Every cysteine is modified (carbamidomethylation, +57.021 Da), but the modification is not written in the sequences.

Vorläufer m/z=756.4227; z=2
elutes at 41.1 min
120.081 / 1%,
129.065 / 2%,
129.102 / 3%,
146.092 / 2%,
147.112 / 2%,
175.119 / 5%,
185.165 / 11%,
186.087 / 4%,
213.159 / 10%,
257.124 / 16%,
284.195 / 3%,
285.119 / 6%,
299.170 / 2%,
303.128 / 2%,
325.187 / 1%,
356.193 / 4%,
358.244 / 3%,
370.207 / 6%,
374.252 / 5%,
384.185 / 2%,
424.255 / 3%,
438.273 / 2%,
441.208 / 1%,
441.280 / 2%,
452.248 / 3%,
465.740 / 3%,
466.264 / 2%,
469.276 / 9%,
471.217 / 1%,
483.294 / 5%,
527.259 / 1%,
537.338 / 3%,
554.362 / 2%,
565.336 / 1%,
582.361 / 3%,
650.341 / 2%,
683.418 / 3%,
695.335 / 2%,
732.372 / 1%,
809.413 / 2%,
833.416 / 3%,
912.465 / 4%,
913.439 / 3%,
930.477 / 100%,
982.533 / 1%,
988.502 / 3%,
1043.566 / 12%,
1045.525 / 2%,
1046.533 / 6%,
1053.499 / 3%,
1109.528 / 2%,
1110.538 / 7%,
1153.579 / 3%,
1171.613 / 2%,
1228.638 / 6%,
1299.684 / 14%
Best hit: LVAGQIPTGWDAKR [99%]
Modified residues: none; Precursor error: +3.5 ppm; Explained intensity: 77%; Taxon: Sordaria macrospora; Precursor neutral mass: 1510.831 Da; Residues the ladder does not order: L1-V2, G9-D11, A12-K13
Ion assignments:
175.119 → y1
374.252 → y3
732.372 → y6
833.416 → y7
930.477 → y8
465.740 → y8++
1043.566 → y9
1171.613 → y10
1228.638 → y11
1299.684 → y12
650.341 → y12++
213.159 → b2
284.195 → b3
469.276 → b5
582.361 → b6
912.465 → y8-H2O
913.439 → y8-NH3
452.248 → b5-NH3
565.336 → b6-NH3
185.165 → a2
441.280 → a5
554.362 → a6
129.065 → AG internal
186.087 → GQ internal
257.124 → AGQ internal
299.170 → GQI internal
356.193 → VAGQ internal
370.207 → AGQI internal

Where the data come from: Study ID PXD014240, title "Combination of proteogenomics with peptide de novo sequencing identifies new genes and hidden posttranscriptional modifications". Species of origin: Sordaria macrospora. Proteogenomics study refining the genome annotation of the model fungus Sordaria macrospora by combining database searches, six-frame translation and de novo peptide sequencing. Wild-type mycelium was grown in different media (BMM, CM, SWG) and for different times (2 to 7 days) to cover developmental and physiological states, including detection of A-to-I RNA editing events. Sample conditions: strain: R19027 (wild type); genotype: wild type; genome: PRJNA391581; material: mycelium; time: 7 days; medium: BMM liquid medium; method: trypsin digestion, pH 8. Digestion protease: trypsin.